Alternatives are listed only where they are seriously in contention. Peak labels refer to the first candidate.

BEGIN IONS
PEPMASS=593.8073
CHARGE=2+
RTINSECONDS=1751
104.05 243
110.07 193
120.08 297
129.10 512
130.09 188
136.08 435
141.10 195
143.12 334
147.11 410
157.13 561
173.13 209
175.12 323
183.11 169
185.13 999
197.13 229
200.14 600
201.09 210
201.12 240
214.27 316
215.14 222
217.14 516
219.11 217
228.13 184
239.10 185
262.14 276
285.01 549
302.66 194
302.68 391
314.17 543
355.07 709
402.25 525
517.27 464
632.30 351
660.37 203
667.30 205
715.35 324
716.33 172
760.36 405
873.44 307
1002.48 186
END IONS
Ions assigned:
* 175.12 = y1 +R
* 402.25 = y4 +GIG
* 517.27 = y5 +N[Deamidated]
* 632.30 = y6 +D
* 760.36 = y7 +Q
* 873.44 = y8 +I
* 1002.48 = y9 +E
* 185.13 = b2 +IA
* 314.17 = b3 +E
* 157.13 = a2
* 228.13 = GIG internal
Ranking:
  IAEIQDN[Deamidated]GIGR | 99%
Chemical formula: C49H83N15O19; Monoisotopic mass: 1185.5990 Da; Mass error: +0.9 ppm; Intensity explained: 35%; Backbone bonds with an ion: 7 of 10; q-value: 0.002

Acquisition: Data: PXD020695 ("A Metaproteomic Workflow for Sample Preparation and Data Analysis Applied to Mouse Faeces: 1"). Recorded for this sample: organism: mouse gut metagenome; material: faeces. Enzyme: trypsin. Acquisition: HCD on Q Exactive HF.